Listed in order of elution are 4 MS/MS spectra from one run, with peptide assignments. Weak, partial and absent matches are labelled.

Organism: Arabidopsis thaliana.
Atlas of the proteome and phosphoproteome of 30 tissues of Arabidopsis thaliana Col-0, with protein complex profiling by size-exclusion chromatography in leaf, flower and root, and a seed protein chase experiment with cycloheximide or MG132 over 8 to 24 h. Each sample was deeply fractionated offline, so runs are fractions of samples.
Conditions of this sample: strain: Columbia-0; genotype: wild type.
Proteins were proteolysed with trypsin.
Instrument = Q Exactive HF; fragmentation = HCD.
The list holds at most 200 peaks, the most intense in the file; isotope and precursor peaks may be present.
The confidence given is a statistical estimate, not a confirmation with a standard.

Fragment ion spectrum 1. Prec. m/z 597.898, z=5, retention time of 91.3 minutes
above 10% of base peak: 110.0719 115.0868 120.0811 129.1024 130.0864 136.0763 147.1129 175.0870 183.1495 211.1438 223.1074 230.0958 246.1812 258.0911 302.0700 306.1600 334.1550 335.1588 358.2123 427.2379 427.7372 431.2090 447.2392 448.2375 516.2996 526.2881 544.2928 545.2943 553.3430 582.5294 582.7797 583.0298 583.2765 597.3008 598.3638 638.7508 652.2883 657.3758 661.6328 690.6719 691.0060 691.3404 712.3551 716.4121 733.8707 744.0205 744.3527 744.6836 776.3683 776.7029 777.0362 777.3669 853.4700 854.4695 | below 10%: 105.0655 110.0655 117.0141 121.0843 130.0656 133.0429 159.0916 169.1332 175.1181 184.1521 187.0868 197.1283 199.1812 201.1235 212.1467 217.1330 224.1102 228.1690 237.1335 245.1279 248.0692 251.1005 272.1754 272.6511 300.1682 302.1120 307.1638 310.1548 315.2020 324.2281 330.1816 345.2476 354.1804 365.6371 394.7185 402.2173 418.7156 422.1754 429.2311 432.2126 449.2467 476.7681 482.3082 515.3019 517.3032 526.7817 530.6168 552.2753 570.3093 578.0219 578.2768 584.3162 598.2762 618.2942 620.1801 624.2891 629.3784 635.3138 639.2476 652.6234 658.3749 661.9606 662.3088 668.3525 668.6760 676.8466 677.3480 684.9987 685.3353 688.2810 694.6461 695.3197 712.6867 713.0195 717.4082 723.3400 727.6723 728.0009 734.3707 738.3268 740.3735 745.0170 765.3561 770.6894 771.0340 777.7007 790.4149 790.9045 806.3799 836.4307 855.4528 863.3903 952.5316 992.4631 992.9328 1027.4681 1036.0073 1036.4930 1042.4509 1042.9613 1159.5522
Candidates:
* FWIPLPC[Carbamidomethyl]SC[Carbamidomethyl]DKLNGEDVVHYAHVVK isolated at M+2 - 0.90
* FWIPLPC[Carbamidomethyl]SC[Carbamidomethyl]DKLN[Deamidated]GEDVVHYAHVVK isolated at M+1 - 0.05
Explained peaks, taking the likeliest candidate:
mz,ion
147.1129,y1
246.1812,y2
345.2476,y3
482.3082,y4
553.3430,y5
716.4121,y6
853.4700,y7
427.2379,y7^2
952.5316,y8
476.7681,y8^2
676.8466,y12^2
733.8707,y13^2
790.4149,y14^2
690.6719,y18^3
744.0205,y19^3
776.3683,y20^3
334.1550,b2
447.2392,b3
544.2928,b4
657.3758,b5
129.1024,y1-18
130.0864,y1-17
228.1690,y2-18
836.4307,y7-17
429.2311,b3-18
526.2881,b4-18
306.1600,a2
516.2996,a4
629.3784,a5
183.1495,internal IP-28
211.1438,internal IP
230.0958,internal PC[Carbamidomethyl]-28
237.1335,internal VH
248.0692,internal C[Carbamidomethyl]S
258.0911,internal PC[Carbamidomethyl]
272.1754,internal WI-28
300.1682,internal WI
324.2281,internal IPL
620.1801,internal PC[Carbamidomethyl]SC[Carbamidomethyl]D
110.0719,H immonium
120.0811,F immonium
133.0429,C(cam) immonium
136.0763,Y immonium
159.0916,W immonium
121.0843,F immonium iso1
184.1521,internal IP-28 iso1
212.1467,internal IP iso1
307.1638,a2 iso1
335.1588,b2 iso1
427.7372,y7^2 iso1
517.3032,a4 iso1
545.2943,b4 iso1
658.3749,b5 iso1
677.3480,y12^2 iso1
691.0060,y18^3 iso1
691.3404,y18^3 iso2
734.3707,y13^2 iso1
744.3527,y19^3 iso1
744.6836,y19^3 iso2
745.0170,y19^3 iso3
776.7029,y20^3 iso1
777.0362,y20^3 iso2
777.3669,y20^3 iso3
854.4695,y7 iso1

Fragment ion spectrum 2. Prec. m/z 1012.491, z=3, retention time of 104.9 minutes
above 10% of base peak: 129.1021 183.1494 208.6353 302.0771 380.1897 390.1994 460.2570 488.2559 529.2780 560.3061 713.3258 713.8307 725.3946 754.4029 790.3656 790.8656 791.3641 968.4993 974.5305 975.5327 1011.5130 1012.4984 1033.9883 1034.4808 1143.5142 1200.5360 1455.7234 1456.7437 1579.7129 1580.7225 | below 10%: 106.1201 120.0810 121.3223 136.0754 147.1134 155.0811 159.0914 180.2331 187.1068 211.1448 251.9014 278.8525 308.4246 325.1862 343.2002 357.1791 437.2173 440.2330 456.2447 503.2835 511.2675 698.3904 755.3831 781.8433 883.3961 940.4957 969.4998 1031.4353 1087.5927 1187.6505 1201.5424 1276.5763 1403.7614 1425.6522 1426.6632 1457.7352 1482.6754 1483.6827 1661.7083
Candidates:
* DVKWPVGWPIGGYPGPQGPYYC[Carbamidomethyl]GIGADK isolated at M+1 - 0.99
Explained peaks:
mz,ion
147.1134,y1
390.1994,y4
503.2835,y5
560.3061,y6
883.3961,y8
1143.5142,y10
1200.5360,y11
1425.6522,y13
713.3258,y13^2
1482.6754,y14
1579.7129,y15
790.3656,y15^2
1033.9883,y20^2
343.2002,b3
529.2780,b4
725.3946,b6
968.4993,b8
129.1021,y1-18
781.8433,y15-17^2
325.1862,b3-18
511.2675,b4-18
187.1068,a2
155.0811,internal PG
183.1494,internal PI-28
211.1448,internal PI
357.1791,internal IGAD
437.2173,internal PGPQG
440.2330,internal WPVG
136.0754,Y immonium
159.0914,W immonium
713.8307,y13^2 iso1
790.8656,y15^2 iso1
791.3641,y15^2 iso2
969.4998,b8 iso1
1034.4808,y20^2 iso1
1201.5424,y11 iso1
1426.6632,y13 iso1
1483.6827,y14 iso1
1580.7225,y15 iso1

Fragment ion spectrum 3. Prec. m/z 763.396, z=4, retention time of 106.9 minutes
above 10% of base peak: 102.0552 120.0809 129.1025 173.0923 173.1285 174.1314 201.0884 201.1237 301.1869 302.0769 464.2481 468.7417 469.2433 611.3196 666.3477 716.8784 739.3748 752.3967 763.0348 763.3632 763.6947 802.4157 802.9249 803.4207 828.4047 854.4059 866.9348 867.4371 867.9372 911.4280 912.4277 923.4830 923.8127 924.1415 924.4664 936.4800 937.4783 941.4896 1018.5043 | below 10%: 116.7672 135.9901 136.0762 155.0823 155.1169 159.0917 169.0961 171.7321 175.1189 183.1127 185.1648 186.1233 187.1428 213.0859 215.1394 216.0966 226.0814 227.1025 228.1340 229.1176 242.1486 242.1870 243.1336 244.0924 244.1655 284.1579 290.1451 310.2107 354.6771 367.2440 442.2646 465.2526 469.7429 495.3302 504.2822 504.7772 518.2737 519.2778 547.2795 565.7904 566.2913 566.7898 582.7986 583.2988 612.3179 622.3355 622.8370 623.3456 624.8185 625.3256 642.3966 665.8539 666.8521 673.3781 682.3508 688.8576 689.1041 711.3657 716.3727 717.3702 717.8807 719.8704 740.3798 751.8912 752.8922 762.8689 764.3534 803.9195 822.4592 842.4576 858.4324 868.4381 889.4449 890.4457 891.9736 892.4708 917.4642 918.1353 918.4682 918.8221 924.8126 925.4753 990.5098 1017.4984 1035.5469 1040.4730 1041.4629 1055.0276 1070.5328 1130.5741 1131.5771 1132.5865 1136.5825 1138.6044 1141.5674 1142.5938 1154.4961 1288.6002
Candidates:
* AEADLKEAIEAFGKPLVLNEGDGAFYGPK isolated at M+1 - 0.99
Explained peaks:
mz,ion
244.1655,y2
301.1869,y3
464.2481,y4
611.3196,y5
682.3508,y6
739.3748,y7
854.4059,y8
911.4280,y9
1040.4730,y10
1154.4961,y11
990.5098,y19^2
1055.0276,y20^2
201.0884,b2
828.4047,b8
941.4896,b9
1070.5328,b10
1141.5674,b11
842.4576,b16^2
891.9736,b17^2
129.1025,y1-18
284.1579,y3-17
1138.6044,y22-17^2
923.4830,b9-18
173.0923,a2
244.0924,internal DGA
310.2107,internal PLV
442.2646,internal LKEA
102.0552,E immonium
120.0809,F immonium
136.0762,Y immonium
465.2526,y4 iso1
612.3179,y5 iso1
740.3798,y7 iso1
892.4708,b17^2 iso1
912.4277,y9 iso1

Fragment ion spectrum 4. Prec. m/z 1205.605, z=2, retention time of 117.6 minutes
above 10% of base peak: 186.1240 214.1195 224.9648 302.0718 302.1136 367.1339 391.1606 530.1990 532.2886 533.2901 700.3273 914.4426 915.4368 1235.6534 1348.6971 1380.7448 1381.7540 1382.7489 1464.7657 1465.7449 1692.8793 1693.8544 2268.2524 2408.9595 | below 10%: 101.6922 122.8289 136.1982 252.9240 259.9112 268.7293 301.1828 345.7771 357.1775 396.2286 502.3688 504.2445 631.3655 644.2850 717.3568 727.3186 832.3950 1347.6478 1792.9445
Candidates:
* FDGAINVDITEFQTN[Deamidated]LVPYPR - 0.65
* FDGAINVDITEFQ[Deamidated]TNLVPYPR - 0.25
Explained peaks, taking the likeliest candidate:
mz,ion
532.2886,y4
631.3655,y5
1235.6534,y10
1465.7449,y12
1693.8544,y14
1792.9445,y15
391.1606,b4
504.2445,b5
717.3568,b7
832.3950,b8
1347.6478,y11-17
302.1136,b3-18
700.3273,b7-17
357.1775,internal DGAI
533.2901,y4 iso1